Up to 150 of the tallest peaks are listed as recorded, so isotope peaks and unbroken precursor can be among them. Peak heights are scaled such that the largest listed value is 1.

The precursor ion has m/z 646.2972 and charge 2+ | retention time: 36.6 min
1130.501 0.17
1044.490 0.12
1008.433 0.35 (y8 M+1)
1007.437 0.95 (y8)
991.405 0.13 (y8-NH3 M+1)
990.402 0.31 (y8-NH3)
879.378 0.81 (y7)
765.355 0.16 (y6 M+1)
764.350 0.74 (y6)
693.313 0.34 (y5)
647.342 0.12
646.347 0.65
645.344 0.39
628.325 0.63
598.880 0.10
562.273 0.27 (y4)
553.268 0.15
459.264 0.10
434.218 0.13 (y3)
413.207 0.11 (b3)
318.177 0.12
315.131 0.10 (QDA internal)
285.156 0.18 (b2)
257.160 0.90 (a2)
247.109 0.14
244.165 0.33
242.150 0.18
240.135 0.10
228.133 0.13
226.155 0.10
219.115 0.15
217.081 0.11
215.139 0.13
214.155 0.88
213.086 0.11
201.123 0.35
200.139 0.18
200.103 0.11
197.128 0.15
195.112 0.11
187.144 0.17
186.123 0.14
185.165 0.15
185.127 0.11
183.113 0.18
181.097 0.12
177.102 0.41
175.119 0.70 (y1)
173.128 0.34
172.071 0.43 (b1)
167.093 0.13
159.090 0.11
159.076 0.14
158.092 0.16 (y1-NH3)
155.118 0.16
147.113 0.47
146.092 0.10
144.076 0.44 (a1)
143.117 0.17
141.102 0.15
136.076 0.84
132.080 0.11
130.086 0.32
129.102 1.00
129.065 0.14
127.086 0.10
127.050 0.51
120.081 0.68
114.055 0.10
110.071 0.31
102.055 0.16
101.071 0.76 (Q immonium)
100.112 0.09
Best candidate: (cam)-NLQDAMQVC(cam)R
Certainty: 0.90
Also possible: none in contention
Mods: carbamidomethylation on the N-terminus and carbamidomethylation on C9
Precursor error: -0.8 ppm
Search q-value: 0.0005
Protein match: T-complex protein 1 subunit gamma (Cct3, P80318)
Position in protein: 390-399
Species: Mus musculus
Neutral mass: 1290.580 Da
Order not shown by the fragments: V8-C9

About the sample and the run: Sample source (organism): Mus musculus. This study looks for mouse intestinal crypt proteins that bind the circular RNA circDmbt1. Crypt protein extracts were pulled down with a biotin-labelled circDmbt1 probe or a control probe and analysed by mass spectrometry. Conditions of this sample: material: intestinal crypt protein extract; treatment: circDmbt1 RNA probe pull-down; extract: biotin RNA probe pull-down eluate. Proteolysis: trypsin. Mass spectrometer Q Exactive, fragmentation HCD.